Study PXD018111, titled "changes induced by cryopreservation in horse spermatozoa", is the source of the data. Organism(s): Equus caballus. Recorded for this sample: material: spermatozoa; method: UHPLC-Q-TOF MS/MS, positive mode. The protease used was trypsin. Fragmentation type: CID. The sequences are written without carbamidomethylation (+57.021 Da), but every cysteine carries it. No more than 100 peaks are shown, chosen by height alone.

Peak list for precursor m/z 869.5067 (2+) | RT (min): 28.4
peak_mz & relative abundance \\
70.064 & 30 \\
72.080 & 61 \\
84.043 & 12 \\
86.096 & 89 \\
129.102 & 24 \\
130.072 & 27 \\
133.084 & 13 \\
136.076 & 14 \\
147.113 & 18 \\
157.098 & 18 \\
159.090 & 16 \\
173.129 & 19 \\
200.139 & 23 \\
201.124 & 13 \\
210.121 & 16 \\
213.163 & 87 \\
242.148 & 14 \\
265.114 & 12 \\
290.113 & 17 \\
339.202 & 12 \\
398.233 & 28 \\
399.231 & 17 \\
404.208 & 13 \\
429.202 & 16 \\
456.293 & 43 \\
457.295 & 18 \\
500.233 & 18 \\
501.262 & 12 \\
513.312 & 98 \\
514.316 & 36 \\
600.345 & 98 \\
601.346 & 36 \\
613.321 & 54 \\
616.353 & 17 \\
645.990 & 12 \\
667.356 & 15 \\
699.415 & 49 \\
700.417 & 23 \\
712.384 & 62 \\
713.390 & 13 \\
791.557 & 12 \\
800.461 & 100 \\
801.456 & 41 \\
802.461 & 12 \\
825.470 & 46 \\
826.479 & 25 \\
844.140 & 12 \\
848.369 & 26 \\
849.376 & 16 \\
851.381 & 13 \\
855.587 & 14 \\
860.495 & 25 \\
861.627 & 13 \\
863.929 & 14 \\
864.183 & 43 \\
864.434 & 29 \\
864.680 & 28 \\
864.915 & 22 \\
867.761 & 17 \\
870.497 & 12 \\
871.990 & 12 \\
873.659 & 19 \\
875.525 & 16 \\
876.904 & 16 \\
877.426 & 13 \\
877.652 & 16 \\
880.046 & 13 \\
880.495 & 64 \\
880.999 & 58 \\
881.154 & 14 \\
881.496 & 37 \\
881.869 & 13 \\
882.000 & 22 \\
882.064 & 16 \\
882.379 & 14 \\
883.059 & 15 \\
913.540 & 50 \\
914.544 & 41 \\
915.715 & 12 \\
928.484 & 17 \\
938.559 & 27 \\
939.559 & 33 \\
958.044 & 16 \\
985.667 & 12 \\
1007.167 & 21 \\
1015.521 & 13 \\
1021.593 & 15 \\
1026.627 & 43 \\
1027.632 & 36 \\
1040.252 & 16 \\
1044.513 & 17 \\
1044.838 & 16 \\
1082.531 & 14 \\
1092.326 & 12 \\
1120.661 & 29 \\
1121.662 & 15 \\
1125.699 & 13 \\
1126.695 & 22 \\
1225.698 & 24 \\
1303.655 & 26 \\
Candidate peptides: {"ALEADLVLLTVSGPALR": "99%"}
Elemental formula: C78H136N20O24
Error: -2.8 ppm
Bond coverage: 9 of 16
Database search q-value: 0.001
Protein match: L-amino-acid oxidase (IL4I1, A0A5F5PJ15)
Organism: Equus caballus
Order taken from the database: A1-D5, P14-R17
Annotation: 456.293 is y4; 513.312 is y5; 600.345 is y6; 699.415 is y7; 800.461 is y8; 913.540 is y9; 1026.627 is y10; 1125.699 is y11; 500.233 is b5; 613.321 is b6; 712.384 is b7; 825.470 is b8; 938.559 is b9; 1225.698 is b12; 1021.593 is b10-18; 1120.661 is b11-18; 860.495 is p-18^2; 173.129 is int(TV-28); 201.124 is int(TV); 339.202 is int(GPAL); 70.064 is immonium P; 72.080 is immonium V; 84.043 is immonium E-18; 86.096 is immonium L/I; 457.295 is y4 M+1; 514.316 is y5 M+1; 601.346 is y6 M+1; 700.417 is y7 M+1; 713.390 is b7 M+1; 826.479 is b8 M+1; 914.544 is y9 M+1; 1027.632 is y10 M+1; 1121.662 is b11-18 M+1